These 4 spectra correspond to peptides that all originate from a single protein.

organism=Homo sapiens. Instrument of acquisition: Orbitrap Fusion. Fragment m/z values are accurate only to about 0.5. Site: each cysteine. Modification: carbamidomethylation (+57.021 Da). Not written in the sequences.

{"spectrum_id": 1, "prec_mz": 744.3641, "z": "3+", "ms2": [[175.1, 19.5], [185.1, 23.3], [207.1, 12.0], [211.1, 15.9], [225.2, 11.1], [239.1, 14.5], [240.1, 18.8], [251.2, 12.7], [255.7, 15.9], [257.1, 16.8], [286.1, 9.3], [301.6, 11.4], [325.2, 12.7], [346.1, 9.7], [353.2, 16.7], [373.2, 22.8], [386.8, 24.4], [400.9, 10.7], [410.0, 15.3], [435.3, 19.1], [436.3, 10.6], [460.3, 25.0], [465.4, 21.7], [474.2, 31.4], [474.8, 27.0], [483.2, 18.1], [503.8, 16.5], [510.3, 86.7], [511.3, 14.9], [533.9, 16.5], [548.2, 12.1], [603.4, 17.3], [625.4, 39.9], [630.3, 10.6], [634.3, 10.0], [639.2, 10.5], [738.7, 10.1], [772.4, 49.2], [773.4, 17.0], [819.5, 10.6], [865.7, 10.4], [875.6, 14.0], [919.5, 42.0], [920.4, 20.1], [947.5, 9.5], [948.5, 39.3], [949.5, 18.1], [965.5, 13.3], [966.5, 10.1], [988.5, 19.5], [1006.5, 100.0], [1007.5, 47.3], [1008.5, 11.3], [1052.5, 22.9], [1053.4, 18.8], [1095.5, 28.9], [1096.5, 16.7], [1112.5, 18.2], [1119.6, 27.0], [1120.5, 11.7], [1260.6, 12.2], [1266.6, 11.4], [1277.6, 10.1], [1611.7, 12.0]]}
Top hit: QQILHSEEFLSFFDHSTR(+10)
Probability correct: 0.99
Marked peaks: 1006.5: y8; 510.3: y4; 772.4: y6; 1007.5: y8 isotope; 919.5: y7; 625.4: y5; 948.5: b8-NH3; 474.2: b8-H2O^2+; 1095.5: b9-NH3; 1119.6: y9; 386.8: y6^2+; 185.1: y1; 1052.5: y17^2+; 373.2: y3; 465.4: b4-H2O; 920.4: y7 isotope; 240.1: b2-NH3; 1112.5: b9; 949.5: b8-NH3 isotope; 483.2: b4 or b8^2+; 603.4: b5-NH3; 773.4: y6 isotope; 257.1: b2; 1096.5: b9-NH3 isotope; 353.2: b3-NH3; 503.8: y8^2+; 255.7: y4^2+; 511.3: y4 isotope; 239.1: b2-H2O; 965.5: b8; 1611.7: y13; 1120.5: y9 isotope; 1266.6: y10; 819.5: b7-NH3; 738.7: parent-H2O^3+; 966.5: b8 isotope; 947.5: b8-H2O; 286.1: y2

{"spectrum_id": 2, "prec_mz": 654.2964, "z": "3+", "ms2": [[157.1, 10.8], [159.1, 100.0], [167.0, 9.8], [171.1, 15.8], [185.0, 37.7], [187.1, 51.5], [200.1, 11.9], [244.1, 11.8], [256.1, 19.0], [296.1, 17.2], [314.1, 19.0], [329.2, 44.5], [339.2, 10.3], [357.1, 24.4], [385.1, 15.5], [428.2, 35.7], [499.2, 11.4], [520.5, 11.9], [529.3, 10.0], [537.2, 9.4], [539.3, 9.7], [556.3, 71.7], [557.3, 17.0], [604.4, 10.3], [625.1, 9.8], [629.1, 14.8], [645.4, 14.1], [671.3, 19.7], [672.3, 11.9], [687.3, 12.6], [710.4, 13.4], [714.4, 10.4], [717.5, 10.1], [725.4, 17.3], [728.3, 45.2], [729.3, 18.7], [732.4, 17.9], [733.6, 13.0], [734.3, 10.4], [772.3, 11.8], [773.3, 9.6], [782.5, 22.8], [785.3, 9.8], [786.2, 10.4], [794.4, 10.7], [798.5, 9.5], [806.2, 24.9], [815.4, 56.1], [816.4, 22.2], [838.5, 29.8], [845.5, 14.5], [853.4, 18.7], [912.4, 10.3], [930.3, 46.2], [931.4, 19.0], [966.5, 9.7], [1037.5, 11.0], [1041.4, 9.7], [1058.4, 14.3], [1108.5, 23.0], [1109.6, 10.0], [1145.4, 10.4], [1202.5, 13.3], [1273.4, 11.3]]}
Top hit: SVSTPSEAGSQDSGDGAVGSR(+10)
Probability correct: 0.99
Marked peaks: 159.1: a2; 556.3: y6; 815.4: y9; 187.1: b2; 930.3: y10; 728.3: y8; 329.2: y3; 185.0: y1; 428.2: y4; 357.1: b4-H2O; 671.3: y7; 931.4: y10 isotope; 256.1: b3-H2O; 729.3: y8 isotope; 557.3: y6 isotope; 845.5: b19^2+; 1058.4: y11; 1202.5: y13; 499.2: y5; 1273.4: y14 or b14-NH3; 1145.4: y12; 912.4: y10-H2O; 539.3: y6-NH3; 1041.4: y11-NH3

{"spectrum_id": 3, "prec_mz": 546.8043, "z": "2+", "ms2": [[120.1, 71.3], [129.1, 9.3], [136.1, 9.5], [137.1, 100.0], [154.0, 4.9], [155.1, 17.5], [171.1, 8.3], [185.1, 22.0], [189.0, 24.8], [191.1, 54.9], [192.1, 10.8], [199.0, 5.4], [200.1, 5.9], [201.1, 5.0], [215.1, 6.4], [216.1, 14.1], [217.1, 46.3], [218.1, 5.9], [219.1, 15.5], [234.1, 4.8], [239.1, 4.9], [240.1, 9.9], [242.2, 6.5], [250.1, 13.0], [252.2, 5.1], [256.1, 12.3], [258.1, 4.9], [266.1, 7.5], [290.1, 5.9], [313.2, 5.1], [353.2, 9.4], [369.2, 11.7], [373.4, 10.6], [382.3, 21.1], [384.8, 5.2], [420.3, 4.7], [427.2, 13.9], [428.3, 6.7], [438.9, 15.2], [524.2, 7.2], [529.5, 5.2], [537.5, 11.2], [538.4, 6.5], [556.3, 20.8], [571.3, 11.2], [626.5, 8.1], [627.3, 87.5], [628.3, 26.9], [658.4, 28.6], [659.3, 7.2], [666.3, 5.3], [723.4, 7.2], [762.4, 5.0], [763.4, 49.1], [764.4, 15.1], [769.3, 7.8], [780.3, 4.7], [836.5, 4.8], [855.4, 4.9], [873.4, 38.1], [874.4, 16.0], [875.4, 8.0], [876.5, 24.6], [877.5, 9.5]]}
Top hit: SELK(+8)AELER(+10)
Probability correct: 0.99
Marked peaks: 627.3: y5; 763.4: y6; 217.1: b2; 628.3: y5 isotope; 189.0: a2; 876.5: y7; 185.1: y1; 382.3: y6^2+; 556.3: y4; 438.9: y7^2+; 764.4: y6 isotope; 427.2: y3; 373.4: y6-H2O^2+; 877.5: y7 isotope; 199.0: b2-H2O; 666.3: b6; 313.2: b3-NH3; 762.4: b7-NH3

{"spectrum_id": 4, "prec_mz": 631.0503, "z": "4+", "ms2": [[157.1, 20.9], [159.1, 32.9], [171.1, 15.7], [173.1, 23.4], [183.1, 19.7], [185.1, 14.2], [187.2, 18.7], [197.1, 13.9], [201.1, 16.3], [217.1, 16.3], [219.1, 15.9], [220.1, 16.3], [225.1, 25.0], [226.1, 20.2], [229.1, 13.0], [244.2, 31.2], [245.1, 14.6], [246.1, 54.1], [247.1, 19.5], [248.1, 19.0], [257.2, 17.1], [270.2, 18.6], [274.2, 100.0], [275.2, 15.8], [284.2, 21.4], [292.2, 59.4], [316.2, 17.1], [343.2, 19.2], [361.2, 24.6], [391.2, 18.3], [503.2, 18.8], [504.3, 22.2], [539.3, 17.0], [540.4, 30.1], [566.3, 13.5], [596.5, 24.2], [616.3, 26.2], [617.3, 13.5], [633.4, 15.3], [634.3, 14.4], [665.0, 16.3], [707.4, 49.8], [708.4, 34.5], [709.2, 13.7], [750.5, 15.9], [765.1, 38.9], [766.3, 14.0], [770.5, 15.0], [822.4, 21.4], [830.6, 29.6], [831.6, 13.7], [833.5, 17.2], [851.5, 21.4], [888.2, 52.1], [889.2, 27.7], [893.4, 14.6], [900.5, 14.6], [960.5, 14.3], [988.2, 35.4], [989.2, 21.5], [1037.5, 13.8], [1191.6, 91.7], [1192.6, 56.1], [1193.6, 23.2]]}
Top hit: ICSWSLDMLSHPQDSMELVHK(+8)
Probability correct: 0.99
Marked peaks: 274.2: b2; 1191.6: y10; 292.2: y2; 1192.6: y10 isotope; 246.1: a2; 888.2: y15^2+; 765.1: y13^2+; 988.2: y17^2+; 159.1: immonium W; 830.6: y14^2+; 616.3: b5-H2O or y5-NH3; 361.2: b3; 596.5: y10^2+; 504.3: y4; 851.5: y7; 343.2: b3-H2O; 391.2: y3; 833.5: y7-H2O; 665.0: y11^2+; 633.4: y5

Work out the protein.
Cytoplasmic dynein 1 intermediate chain 2 (DYNC1I2, Q13409).

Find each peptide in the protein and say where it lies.
SELKAELER (5-13), SVSTPSEAGSQDSGDGAVGSR (92-112), QQILHSEEFLSFFDHSTR (214-231), ICSWSLDMLSHPQDSMELVHK (407-427).

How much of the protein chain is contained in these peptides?
11% (69 of 638 residues).